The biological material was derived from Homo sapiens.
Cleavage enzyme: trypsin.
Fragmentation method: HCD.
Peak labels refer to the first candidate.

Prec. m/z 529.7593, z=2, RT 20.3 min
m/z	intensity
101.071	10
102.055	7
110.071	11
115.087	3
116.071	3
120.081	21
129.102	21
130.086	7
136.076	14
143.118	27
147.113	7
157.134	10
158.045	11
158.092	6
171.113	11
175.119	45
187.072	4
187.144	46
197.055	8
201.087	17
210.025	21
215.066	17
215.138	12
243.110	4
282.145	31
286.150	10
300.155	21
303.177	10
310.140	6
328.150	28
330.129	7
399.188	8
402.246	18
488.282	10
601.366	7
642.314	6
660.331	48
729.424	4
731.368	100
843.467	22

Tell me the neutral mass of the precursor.
1057.504 Da = 2 × (m/z − 1.00728).

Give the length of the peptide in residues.
It contains 9 residues.

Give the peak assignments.
y1 +R (175.119) | y2 +Q (303.177) | y3 +V (402.246) | y5 +EE (660.331) | y6 +A (731.368) | b1 +(ac)-D (158.045) | b2 +G (215.066) | b3 +L (328.150) | b4 +A (399.188) | y1-NH3 (158.092) | y2-NH3 (286.150) | y5-H2O (642.314) | b2-H2O (197.055) | b3-H2O (310.140) | a2 (187.072) | a3 (300.155) | int(GL-CO) (143.118) | int(GL) (171.113) | int(AE) (201.087) | int(AEE) (330.129) | immonium Q (101.071) | immonium E (102.055)

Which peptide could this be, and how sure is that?
(ac)-DGLAEEVQR
Conf.: 0.99
Close rivals: none close

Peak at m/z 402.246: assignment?
m/z 402.246 is due to y3, that is, the last 3 residues (VQR), charge 1+.

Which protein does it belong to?
Alpha-internexin (INA, Q16352), residues 169 to 177.